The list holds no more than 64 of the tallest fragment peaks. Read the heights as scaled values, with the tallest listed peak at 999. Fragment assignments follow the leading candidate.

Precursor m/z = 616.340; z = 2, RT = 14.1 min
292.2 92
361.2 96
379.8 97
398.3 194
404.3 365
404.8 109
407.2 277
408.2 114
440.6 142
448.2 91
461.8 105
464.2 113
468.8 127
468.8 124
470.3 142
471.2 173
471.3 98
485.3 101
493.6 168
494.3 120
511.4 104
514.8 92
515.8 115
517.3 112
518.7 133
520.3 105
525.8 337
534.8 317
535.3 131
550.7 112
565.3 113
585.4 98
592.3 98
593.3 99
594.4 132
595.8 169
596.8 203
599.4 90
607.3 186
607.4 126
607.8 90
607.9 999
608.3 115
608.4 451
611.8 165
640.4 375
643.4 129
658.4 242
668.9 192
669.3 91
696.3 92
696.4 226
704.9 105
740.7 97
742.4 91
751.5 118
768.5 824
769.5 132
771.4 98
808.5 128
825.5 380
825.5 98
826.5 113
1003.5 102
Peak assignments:
- 407.2: y(3) +PQY
- 464.2: y(4) +G
- 592.3: y(5) +K
- 361.2: y(6)^2 +E
- 398.3: b(3) +RQL
- 511.4: b(4) +I
- 640.4: b(5) +E
- 768.5: b(6) +K
- 825.5: b(7) +G
- 525.8: b(9)^2 +PQ
- 292.2: y(2)-18
- 494.3: b(4)-17
- 751.5: b(6)-17
- 808.5: b(7)-17
- 607.3: precursor-18^2
- 769.5: b(6) iso1
Candidate: RQLIEKGPQY
How sure: near certain, 99%
Backbone bonds with an ion: 6 of 9
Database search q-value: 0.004
Source protein: Protein kinase C and casein kinase substrate in neurons protein 1 (PACSIN1, Q9BY11)
Location: 68-77
Taxon: Homo sapiens
Precursor neutral mass: 1230.665 Da
Residues whose order the peaks leave open: R1-L3, P8-Q9

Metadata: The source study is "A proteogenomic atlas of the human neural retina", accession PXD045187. Sample organism: Homo sapiens. The sample: material: neural retina; clinical group: healthy (no visual impairment). Cleaved with chymotrypsin. Tandem mass spectra were obtained on timsTOF Pro 2. MS2 resolution: low (0.5 m/z tolerance).